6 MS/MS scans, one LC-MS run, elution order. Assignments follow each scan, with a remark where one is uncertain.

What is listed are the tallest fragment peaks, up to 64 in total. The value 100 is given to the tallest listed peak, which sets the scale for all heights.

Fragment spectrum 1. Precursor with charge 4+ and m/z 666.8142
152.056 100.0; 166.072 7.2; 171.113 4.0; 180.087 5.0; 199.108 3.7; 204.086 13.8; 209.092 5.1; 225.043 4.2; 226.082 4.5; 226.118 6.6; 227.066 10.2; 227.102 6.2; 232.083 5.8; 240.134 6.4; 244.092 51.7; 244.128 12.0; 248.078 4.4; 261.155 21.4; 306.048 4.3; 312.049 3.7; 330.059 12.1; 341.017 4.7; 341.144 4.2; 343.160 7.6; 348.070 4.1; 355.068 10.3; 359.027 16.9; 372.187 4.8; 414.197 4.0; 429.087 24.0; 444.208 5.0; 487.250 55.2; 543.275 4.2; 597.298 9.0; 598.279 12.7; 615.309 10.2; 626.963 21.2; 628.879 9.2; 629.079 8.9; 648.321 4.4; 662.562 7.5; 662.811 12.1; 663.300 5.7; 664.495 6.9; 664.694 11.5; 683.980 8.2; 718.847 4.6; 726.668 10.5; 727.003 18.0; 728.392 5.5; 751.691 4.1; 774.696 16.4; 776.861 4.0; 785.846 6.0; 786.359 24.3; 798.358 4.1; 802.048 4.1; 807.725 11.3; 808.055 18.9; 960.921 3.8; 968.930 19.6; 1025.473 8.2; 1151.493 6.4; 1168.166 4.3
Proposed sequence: DQVAEKDPTQHKEDEGEIQPENK, high, 90%
Residues the ladder does not order: D1-Q2, E5-D7, P8-Q10, H11-E17, P20-E21, N22-K23
Peak labels:
152.056 100.0 <none>; 166.072 7.2 <none>; 171.113 4.0 <VA internal>; 180.087 5.0 <none>; 199.108 3.7 <PT internal>; 204.086 13.8 <none>; 209.092 5.1 <PE-H2O internal>; 225.043 4.2 <none>; 226.082 4.5 <b2-H2O>; 226.118 6.6 <QP internal>; 227.066 10.2 <b2-NH3>; 227.102 6.2 <PE internal>; 232.083 5.8 <none>; 240.134 6.4 <none>; 244.092 51.7 <b2>; 244.128 12.0 <y4 2+>; 248.078 4.4 <none>; 261.155 21.4 <y2>; 306.048 4.3 <none>; 312.049 3.7 <none>; 330.059 12.1 <none>; 341.017 4.7 <none>; 341.144 4.2 <PEN internal>; 343.160 7.6 <b3>; 348.070 4.1 <none>; 355.068 10.3 <none>; 359.027 16.9 <none>; 372.187 4.8 <y3-H2O>; 414.197 4.0 <b4>; 429.087 24.0 <none>; 444.208 5.0 <AEKD internal>; 487.250 55.2 <y4>; 543.275 4.2 <none>; 597.298 9.0 <y5-H2O>; 598.279 12.7 <y5-NH3>; 615.309 10.2 <y5>; 626.963 21.2 <y16 3+>; 628.879 9.2 <none>; 629.079 8.9 <none>; 648.321 4.4 <none>; 662.562 7.5 <p-NH3 4+>; 662.811 12.1 <p-NH3 4+ isotope>; 663.300 5.7 <none>; 664.495 6.9 <none>; 664.694 11.5 <none>; 683.980 8.2 <b18 3+>; 718.847 4.6 <none>; 726.668 10.5 <b19 3+>; 727.003 18.0 <b19 3+ isotope>; 728.392 5.5 <y6>; 751.691 4.1 <none>; 774.696 16.4 <y20 3+>; 776.861 4.0 <y13 2+>; 785.846 6.0 <none>; 786.359 24.3 <b7>; 798.358 4.1 <none>; 802.048 4.1 <none>; 807.725 11.3 <y21 3+>; 808.055 18.9 <y21 3+ isotope>; 960.921 3.8 <none>; 968.930 19.6 <b17 2+>; 1025.473 8.2 <b18 2+>; 1151.493 6.4 <none>; 1168.166 4.3 <none>

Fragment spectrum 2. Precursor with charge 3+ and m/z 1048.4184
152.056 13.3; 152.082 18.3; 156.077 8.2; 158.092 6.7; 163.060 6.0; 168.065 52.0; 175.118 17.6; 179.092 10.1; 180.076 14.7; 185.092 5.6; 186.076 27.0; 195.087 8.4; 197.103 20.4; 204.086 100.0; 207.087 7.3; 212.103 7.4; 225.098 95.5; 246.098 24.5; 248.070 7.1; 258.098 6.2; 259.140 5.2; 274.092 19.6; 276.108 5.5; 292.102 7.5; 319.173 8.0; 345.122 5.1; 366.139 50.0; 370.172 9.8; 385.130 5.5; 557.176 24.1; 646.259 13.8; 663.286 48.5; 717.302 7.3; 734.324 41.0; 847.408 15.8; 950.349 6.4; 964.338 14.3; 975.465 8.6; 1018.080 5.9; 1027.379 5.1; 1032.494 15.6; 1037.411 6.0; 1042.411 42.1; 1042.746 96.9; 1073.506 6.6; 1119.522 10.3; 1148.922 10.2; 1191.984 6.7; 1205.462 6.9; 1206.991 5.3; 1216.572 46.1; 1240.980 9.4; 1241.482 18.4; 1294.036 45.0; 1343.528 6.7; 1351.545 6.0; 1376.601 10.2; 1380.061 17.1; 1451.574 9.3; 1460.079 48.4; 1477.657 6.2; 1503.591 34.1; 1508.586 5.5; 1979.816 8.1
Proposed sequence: HSC(cam)GDGFC(cam)SRPNMC(cam)TC(cam)PSGQIAPSC(cam)GSR, very high, 99%
Residues the ladder does not order: G6-F7, C8-R10, P11-C14, P23-C25, G26-S27
Peak labels:
152.056 13.3 <none>; 152.082 18.3 <none>; 156.077 8.2 <none>; 158.092 6.7 <y1-NH3>; 163.060 6.0 <none>; 168.065 52.0 <none>; 175.118 17.6 <y1>; 179.092 10.1 <none>; 180.076 14.7 <none>; 185.092 5.6 <PS internal>; 186.076 27.0 <none>; 195.087 8.4 <none>; 197.103 20.4 <a2>; 204.086 100.0 <none>; 207.087 7.3 <b2-H2O>; 212.103 7.4 <PN internal>; 225.098 95.5 <b2>; 246.098 24.5 <none>; 248.070 7.1 <SC(cam) internal>; 258.098 6.2 <none>; 259.140 5.2 <none>; 274.092 19.6 <none>; 276.108 5.5 <none>; 292.102 7.5 <none>; 319.173 8.0 <y3>; 345.122 5.1 <C(cam)PS internal>; 366.139 50.0 <none>; 370.172 9.8 <PSGQ internal>; 385.130 5.5 <b3>; 557.176 24.1 <b5>; 646.259 13.8 <y6-NH3>; 663.286 48.5 <y6>; 717.302 7.3 <y7-NH3>; 734.324 41.0 <y7>; 847.408 15.8 <y8>; 950.349 6.4 <none>; 964.338 14.3 <b16 2+>; 975.465 8.6 <y9>; 1018.080 5.9 <none>; 1027.379 5.1 <none>; 1032.494 15.6 <y10>; 1037.411 6.0 <none>; 1042.411 42.1 <p-H2O 3+>; 1042.746 96.9 <p-NH3 3+>; 1073.506 6.6 <none>; 1119.522 10.3 <y11>; 1148.922 10.2 <b20 2+>; 1191.984 6.7 <y21 2+>; 1205.462 6.9 <b21 2+>; 1206.991 5.3 <none>; 1216.572 46.1 <y12>; 1240.980 9.4 <b22 2+>; 1241.482 18.4 <b22 2+ isotope>; 1294.036 45.0 <y23 2+>; 1343.528 6.7 <none>; 1351.545 6.0 <y24 2+>; 1376.601 10.2 <y13>; 1380.061 17.1 <y25 2+>; 1451.574 9.3 <y26-NH3 2+>; 1460.079 48.4 <y26 2+>; 1477.657 6.2 <y14>; 1503.591 34.1 <y27 2+>; 1508.586 5.5 <none>; 1979.816 8.1 <y18>

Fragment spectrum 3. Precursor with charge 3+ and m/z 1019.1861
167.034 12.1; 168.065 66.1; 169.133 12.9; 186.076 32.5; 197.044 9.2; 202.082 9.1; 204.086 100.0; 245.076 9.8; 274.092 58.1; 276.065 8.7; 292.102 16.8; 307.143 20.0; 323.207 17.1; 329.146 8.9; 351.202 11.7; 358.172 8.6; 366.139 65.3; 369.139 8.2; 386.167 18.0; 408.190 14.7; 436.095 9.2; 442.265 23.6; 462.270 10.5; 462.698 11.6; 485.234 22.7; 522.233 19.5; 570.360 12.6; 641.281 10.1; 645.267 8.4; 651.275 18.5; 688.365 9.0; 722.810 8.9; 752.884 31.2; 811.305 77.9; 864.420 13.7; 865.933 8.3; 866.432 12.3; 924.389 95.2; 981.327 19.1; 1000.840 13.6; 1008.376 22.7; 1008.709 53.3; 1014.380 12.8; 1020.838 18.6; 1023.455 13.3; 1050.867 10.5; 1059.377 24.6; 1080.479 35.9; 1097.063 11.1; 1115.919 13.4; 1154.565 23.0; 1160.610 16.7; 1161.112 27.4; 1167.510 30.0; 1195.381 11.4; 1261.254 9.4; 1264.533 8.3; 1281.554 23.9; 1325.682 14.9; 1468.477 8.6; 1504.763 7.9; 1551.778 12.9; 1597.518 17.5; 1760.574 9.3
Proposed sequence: KYGGSVGSQPPPVAPEPGPVPSSPSQEPPTK, low, 60%; alternatively something else, low, 40%
Peak labels:
167.034 12.1 <none>; 168.065 66.1 <none>; 169.133 12.9 <none>; 186.076 32.5 <none>; 197.044 9.2 <none>; 202.082 9.1 <none>; 204.086 100.0 <none>; 245.076 9.8 <none>; 274.092 58.1 <none>; 276.065 8.7 <none>; 292.102 16.8 <none>; 307.143 20.0 <none>; 323.207 17.1 <none>; 329.146 8.9 <none>; 351.202 11.7 <none>; 358.172 8.6 <none>; 366.139 65.3 <none>; 369.139 8.2 <none>; 386.167 18.0 <none>; 408.190 14.7 <none>; 436.095 9.2 <none>; 442.265 23.6 <y4>; 462.270 10.5 <none>; 462.698 11.6 <none>; 485.234 22.7 <none>; 522.233 19.5 <none>; 570.360 12.6 <none>; 641.281 10.1 <none>; 645.267 8.4 <none>; 651.275 18.5 <none>; 688.365 9.0 <none>; 722.810 8.9 <none>; 752.884 31.2 <y15 2+>; 811.305 77.9 <none>; 864.420 13.7 <b9>; 865.933 8.3 <y17 2+>; 866.432 12.3 <y8-NH3>; 924.389 95.2 <none>; 981.327 19.1 <none>; 1000.840 13.6 <none>; 1008.376 22.7 <none>; 1008.709 53.3 <none>; 1014.380 12.8 <none>; 1020.838 18.6 <none>; 1023.455 13.3 <none>; 1050.867 10.5 <none>; 1059.377 24.6 <none>; 1080.479 35.9 <none>; 1097.063 11.1 <none>; 1115.919 13.4 <none>; 1154.565 23.0 <y11>; 1160.610 16.7 <none>; 1161.112 27.4 <none>; 1167.510 30.0 <none>; 1195.381 11.4 <none>; 1261.254 9.4 <none>; 1264.533 8.3 <none>; 1281.554 23.9 <none>; 1325.682 14.9 <b14>; 1468.477 8.6 <none>; 1504.763 7.9 <y15>; 1551.778 12.9 <b16>; 1597.518 17.5 <none>; 1760.574 9.3 <none>

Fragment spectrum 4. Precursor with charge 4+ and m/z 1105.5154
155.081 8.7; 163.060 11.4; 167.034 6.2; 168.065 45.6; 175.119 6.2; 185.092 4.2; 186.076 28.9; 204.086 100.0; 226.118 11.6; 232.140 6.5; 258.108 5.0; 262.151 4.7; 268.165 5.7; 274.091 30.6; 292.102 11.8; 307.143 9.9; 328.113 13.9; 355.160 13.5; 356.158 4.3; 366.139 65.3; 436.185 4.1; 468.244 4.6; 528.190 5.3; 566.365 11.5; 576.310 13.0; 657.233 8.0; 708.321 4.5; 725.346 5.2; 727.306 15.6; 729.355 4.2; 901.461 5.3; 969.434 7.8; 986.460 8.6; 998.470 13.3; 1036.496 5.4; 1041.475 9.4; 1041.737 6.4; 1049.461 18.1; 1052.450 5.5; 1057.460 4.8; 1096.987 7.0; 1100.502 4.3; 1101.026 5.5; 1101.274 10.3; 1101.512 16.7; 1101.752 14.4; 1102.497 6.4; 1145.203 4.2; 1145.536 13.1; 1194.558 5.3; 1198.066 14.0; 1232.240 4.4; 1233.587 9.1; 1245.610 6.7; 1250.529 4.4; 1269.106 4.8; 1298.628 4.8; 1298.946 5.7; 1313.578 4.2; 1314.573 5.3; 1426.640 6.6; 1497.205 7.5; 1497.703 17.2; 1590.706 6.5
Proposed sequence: QEPQEINFPDDLPGSNTAAPVQETLHGC(cam)QPVTQEDGKESR, high, 90%
Residues the ladder does not order: Q1-E2, Q4-I6, N7-F8, P9-L12, P13-T17, P20-H26, G27-Q29, P30-D35, G36-E38
Peak labels:
155.081 8.7 <none>; 163.060 11.4 <none>; 167.034 6.2 <none>; 168.065 45.6 <none>; 175.119 6.2 <y1>; 185.092 4.2 <none>; 186.076 28.9 <none>; 204.086 100.0 <none>; 226.118 11.6 <none>; 232.140 6.5 <none>; 258.108 5.0 <b2>; 262.151 4.7 <y2>; 268.165 5.7 <LPG internal>; 274.091 30.6 <none>; 292.102 11.8 <none>; 307.143 9.9 <none>; 328.113 13.9 <PDD internal>; 355.160 13.5 <b3>; 356.158 4.3 <PGSN internal>; 366.139 65.3 <none>; 436.185 4.1 <none>; 468.244 4.6 <PQEI internal>; 528.190 5.3 <none>; 566.365 11.5 <none>; 576.310 13.0 <y5>; 657.233 8.0 <none>; 708.321 4.5 <b6-NH3>; 725.346 5.2 <b6>; 727.306 15.6 <none>; 729.355 4.2 <PQEINF internal>; 901.461 5.3 <none>; 969.434 7.8 <b8-NH3>; 986.460 8.6 <b8>; 998.470 13.3 <y28 3+>; 1036.496 5.4 <none>; 1041.475 9.4 <none>; 1041.737 6.4 <none>; 1049.461 18.1 <none>; 1052.450 5.5 <none>; 1057.460 4.8 <none>; 1096.987 7.0 <none>; 1100.502 4.3 <none>; 1101.026 5.5 <none>; 1101.274 10.3 <none>; 1101.512 16.7 <none>; 1101.752 14.4 <none>; 1102.497 6.4 <none>; 1145.203 4.2 <y32 3+>; 1145.536 13.1 <y32 3+ isotope>; 1194.558 5.3 <none>; 1198.066 14.0 <y21 2+>; 1232.240 4.4 <y34 3+>; 1233.587 9.1 <y22 2+>; 1245.610 6.7 <y11>; 1250.529 4.4 <none>; 1269.106 4.8 <y23 2+>; 1298.628 4.8 <none>; 1298.946 5.7 <none>; 1313.578 4.2 <none>; 1314.573 5.3 <none>; 1426.640 6.6 <b12>; 1497.205 7.5 <y28 2+>; 1497.703 17.2 <y28 2+ isotope>; 1590.706 6.5 <y14>

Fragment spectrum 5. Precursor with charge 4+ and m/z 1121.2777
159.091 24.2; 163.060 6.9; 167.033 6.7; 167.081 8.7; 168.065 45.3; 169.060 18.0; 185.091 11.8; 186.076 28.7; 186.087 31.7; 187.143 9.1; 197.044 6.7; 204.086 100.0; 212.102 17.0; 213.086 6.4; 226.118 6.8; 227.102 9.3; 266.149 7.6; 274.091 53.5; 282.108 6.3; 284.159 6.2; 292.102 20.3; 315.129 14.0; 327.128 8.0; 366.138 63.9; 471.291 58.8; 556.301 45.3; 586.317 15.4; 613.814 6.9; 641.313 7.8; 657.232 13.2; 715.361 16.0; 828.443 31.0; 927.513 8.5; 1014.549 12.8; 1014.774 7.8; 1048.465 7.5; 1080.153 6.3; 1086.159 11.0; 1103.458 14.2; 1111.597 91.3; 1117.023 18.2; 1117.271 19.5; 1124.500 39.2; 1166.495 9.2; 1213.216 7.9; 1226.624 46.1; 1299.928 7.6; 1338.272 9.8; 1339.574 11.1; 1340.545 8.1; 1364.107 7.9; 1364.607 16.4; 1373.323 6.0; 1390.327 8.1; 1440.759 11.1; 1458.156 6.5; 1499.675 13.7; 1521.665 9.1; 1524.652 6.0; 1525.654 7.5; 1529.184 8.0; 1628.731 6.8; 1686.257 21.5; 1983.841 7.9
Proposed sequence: GQEPNDTNQYLKPPSRPSPDSSESDWETLDPSVLEDPNLK, high, 90%
Residues the ladder does not order: G1-Q2, P4-D25, W26-E27, P37-K40
Peak labels:
159.091 24.2 <immonium W>; 163.060 6.9 <none>; 167.033 6.7 <none>; 167.081 8.7 <PS-H2O internal>; 168.065 45.3 <none>; 169.060 18.0 <b2-NH3>; 185.091 11.8 <PS internal>; 186.076 28.7 <none>; 186.087 31.7 <b2>; 187.143 9.1 <none>; 197.044 6.7 <none>; 204.086 100.0 <none>; 212.102 17.0 <PN internal>; 213.086 6.4 <PD internal>; 226.118 6.8 <none>; 227.102 9.3 <EP internal>; 266.149 7.6 <PSV-H2O internal>; 274.091 53.5 <none>; 282.108 6.3 <none>; 284.159 6.2 <PSV internal>; 292.102 20.3 <none>; 315.129 14.0 <b3>; 327.128 8.0 <PND internal>; 366.138 63.9 <none>; 471.291 58.8 <y4>; 556.301 45.3 <y10 2+>; 586.317 15.4 <y5>; 613.814 6.9 <y11 2+>; 641.313 7.8 <PSVLED internal>; 657.232 13.2 <none>; 715.361 16.0 <y6>; 828.443 31.0 <y7>; 927.513 8.5 <y8>; 1014.549 12.8 <y9>; 1014.774 7.8 <b27 3+>; 1048.465 7.5 <b28 3+>; 1080.153 6.3 <none>; 1086.159 11.0 <b29 3+>; 1103.458 14.2 <none>; 1111.597 91.3 <y10>; 1117.023 18.2 <p-NH3 4+>; 1117.271 19.5 <p-NH3 4+ isotope>; 1124.500 39.2 <b30 3+>; 1166.495 9.2 <none>; 1213.216 7.9 <none>; 1226.624 46.1 <y11>; 1299.928 7.6 <none>; 1338.272 9.8 <none>; 1339.574 11.1 <none>; 1340.545 8.1 <none>; 1364.107 7.9 <b25 2+>; 1364.607 16.4 <b25 2+ isotope>; 1373.323 6.0 <none>; 1390.327 8.1 <none>; 1440.759 11.1 <y13>; 1458.156 6.5 <none>; 1499.675 13.7 <none>; 1521.665 9.1 <b27 2+>; 1524.652 6.0 <none>; 1525.654 7.5 <none>; 1529.184 8.0 <none>; 1628.731 6.8 <b29 2+>; 1686.257 21.5 <b30 2+>; 1983.841 7.9 <none>

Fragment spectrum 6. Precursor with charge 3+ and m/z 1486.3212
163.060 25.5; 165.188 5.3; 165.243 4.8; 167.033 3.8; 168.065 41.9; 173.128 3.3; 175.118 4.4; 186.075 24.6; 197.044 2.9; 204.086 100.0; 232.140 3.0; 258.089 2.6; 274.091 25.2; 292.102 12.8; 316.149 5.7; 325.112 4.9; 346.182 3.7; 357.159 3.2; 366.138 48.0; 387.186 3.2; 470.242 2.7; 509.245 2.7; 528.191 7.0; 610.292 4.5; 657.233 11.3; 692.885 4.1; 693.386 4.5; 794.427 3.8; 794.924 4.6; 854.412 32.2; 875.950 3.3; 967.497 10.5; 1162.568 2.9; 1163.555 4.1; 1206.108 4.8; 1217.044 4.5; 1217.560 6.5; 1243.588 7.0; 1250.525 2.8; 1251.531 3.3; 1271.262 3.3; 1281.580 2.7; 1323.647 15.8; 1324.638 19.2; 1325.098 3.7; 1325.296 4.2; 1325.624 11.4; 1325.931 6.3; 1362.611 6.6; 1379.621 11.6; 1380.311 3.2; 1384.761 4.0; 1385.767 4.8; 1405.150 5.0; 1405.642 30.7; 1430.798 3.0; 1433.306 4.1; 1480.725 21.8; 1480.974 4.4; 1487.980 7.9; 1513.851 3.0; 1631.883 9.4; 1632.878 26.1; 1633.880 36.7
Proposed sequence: QM(ox)LC(cam)TC(cam)LGNGVSC(cam)QETAVTQTYGGNSNGEPC(cam)VLPFTYNGR, low, 60%; alternatively something else, low, 40%
Peak labels:
163.060 25.5 <none>; 165.188 5.3 <none>; 165.243 4.8 <none>; 167.033 3.8 <none>; 168.065 41.9 <none>; 173.128 3.3 <none>; 175.118 4.4 <y1>; 186.075 24.6 <none>; 197.044 2.9 <none>; 204.086 100.0 <none>; 232.140 3.0 <y2>; 258.089 2.6 <b2-H2O>; 274.091 25.2 <none>; 292.102 12.8 <none>; 316.149 5.7 <none>; 325.112 4.9 <none>; 346.182 3.7 <y3>; 357.159 3.2 <none>; 366.138 48.0 <none>; 387.186 3.2 <none>; 470.242 2.7 <none>; 509.245 2.7 <y4>; 528.191 7.0 <none>; 610.292 4.5 <y5>; 657.233 11.3 <none>; 692.885 4.1 <none>; 693.386 4.5 <none>; 794.427 3.8 <none>; 794.924 4.6 <none>; 854.412 32.2 <y7>; 875.950 3.3 <none>; 967.497 10.5 <y8>; 1162.568 2.9 <none>; 1163.555 4.1 <none>; 1206.108 4.8 <none>; 1217.044 4.5 <none>; 1217.560 6.5 <none>; 1243.588 7.0 <none>; 1250.525 2.8 <b11>; 1251.531 3.3 <b11 isotope>; 1271.262 3.3 <none>; 1281.580 2.7 <none>; 1323.647 15.8 <y11>; 1324.638 19.2 <none>; 1325.098 3.7 <none>; 1325.296 4.2 <none>; 1325.624 11.4 <none>; 1325.931 6.3 <none>; 1362.611 6.6 <none>; 1379.621 11.6 <none>; 1380.311 3.2 <none>; 1384.761 4.0 <none>; 1385.767 4.8 <none>; 1405.150 5.0 <none>; 1405.642 30.7 <none>; 1430.798 3.0 <none>; 1433.306 4.1 <none>; 1480.725 21.8 <none>; 1480.974 4.4 <none>; 1487.980 7.9 <none>; 1513.851 3.0 <none>; 1631.883 9.4 <none>; 1632.878 26.1 <none>; 1633.880 36.7 <none>

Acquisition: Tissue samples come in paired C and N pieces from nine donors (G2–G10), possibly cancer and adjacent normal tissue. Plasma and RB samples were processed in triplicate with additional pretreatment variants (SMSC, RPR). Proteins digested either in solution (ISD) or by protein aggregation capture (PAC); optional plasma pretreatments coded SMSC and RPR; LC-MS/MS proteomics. Peptides were produced with trypsin as the protease. Fragmentation technique: HCD.